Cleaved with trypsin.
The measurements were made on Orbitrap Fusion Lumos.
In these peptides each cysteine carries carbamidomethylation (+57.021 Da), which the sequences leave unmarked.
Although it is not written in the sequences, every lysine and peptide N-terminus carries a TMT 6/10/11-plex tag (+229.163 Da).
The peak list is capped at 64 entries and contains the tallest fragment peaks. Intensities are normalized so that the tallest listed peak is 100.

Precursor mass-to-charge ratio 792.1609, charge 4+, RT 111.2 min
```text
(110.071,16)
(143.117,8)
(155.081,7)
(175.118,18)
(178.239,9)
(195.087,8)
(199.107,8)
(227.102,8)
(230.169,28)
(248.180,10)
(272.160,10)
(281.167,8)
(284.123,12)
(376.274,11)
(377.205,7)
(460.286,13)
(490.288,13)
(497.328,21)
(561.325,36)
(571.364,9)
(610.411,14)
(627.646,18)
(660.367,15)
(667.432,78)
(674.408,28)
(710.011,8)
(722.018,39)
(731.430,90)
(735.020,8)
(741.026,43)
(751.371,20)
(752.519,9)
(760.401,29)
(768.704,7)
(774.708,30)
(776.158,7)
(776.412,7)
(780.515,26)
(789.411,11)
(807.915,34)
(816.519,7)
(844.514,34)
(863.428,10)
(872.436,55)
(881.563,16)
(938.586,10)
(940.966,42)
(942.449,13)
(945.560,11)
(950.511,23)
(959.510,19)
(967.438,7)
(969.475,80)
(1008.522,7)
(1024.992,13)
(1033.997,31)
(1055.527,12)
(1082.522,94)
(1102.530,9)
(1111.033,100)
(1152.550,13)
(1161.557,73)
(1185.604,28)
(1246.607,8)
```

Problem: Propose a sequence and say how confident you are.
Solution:
* M[Oxidation]LALGITGPEGHELCRPEAVEAEATLR: 0.99

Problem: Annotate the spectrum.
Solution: 110.071: immonium H, 155.081: int(GP), 175.118: y1, 195.087: int(GH), 199.107: int(PE-CO), 227.102: int(PE), 230.169: intact tag, 272.160: int(GIT), 284.123: int(GPE), 377.205: b1, 460.286: y4, 490.288: b2, 497.328: b3-CH4SO, 561.325: b3, 610.411: b4-CH4SO, 627.646: y16(3+), 660.367: y6, 667.432: b5-CH4SO, 674.408: b4, 722.018: y19(3+), 731.430: b5, 741.026: y20(3+), 751.371: y13(2+), 774.708: y21(3+), 776.158: p-CH4SO(4+), 776.412: p-CH4SO(4+) isotope, 780.515: b6-CH4SO, 789.411: y7, 807.915: y14(2+), 816.519: a6, 844.514: b6, 863.428: y15-H2O(2+), 872.436: y15(2+), 881.563: b7-CH4SO, 938.586: b8-CH4SO, 940.966: y16(2+), 945.560: b7, 959.510: y9, 969.475: y17(2+), 1024.992: y18-H2O(2+), 1033.997: y18(2+), 1082.522: y19(2+), 1102.530: y20-NH3(2+), 1111.033: y20(2+), 1152.550: y21-H2O(2+), 1161.557: y21(2+), 1185.604: y11, 1246.607: y23(2+)

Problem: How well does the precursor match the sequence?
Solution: Error in ppm: -0.5 (calculated m/z 792.1613).